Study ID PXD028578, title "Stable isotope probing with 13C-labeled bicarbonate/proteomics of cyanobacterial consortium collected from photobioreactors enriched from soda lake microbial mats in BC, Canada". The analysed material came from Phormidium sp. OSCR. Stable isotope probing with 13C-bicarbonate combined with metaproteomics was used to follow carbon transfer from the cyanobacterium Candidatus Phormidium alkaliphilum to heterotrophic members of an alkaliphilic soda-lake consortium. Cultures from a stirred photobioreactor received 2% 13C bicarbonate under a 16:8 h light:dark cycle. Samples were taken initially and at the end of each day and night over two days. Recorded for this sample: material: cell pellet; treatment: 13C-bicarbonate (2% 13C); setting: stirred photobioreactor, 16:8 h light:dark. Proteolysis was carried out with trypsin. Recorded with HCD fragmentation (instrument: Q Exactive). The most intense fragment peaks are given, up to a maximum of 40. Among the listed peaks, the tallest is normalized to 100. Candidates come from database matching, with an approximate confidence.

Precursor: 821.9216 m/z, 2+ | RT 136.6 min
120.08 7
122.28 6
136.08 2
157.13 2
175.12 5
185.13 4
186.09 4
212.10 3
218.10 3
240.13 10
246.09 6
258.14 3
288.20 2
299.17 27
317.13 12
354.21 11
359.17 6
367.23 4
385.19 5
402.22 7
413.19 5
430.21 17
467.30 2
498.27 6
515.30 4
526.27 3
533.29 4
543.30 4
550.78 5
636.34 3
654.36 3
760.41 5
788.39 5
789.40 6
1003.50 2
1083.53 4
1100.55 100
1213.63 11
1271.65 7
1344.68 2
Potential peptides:
1. IANMLPNEQVNMIR | confident
PTMs: none
Chemical formula: C69H119N21O21S2
Monoisotopic mass: 1641.8331 Da
Mass error: -2.7 ppm
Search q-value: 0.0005
Precursor neutral mass: 1641.829 Da
Peptide ends: one end was not made by the enzyme
Labelled peaks:
mz,ion
157.13,a2+
175.12,y1+
185.13,b2+
186.09,internal-AN
212.10,internal-PN
218.10,internal-NM-CO
246.09,internal-NM
288.20,y2+
299.17,b3+
317.13,internal-ANM
359.17,internal-NML
402.22,y3-NH3+
413.19,b4-NH3+
430.21,b4+
515.30,a5+
526.27,b5-NH3+
533.29,y4+
543.30,b5+
550.78,y9++
760.41,y6+
1003.50,y8+
1083.53,y9-NH3+
1100.55,y9+
1213.63,y10+
1344.68,y11+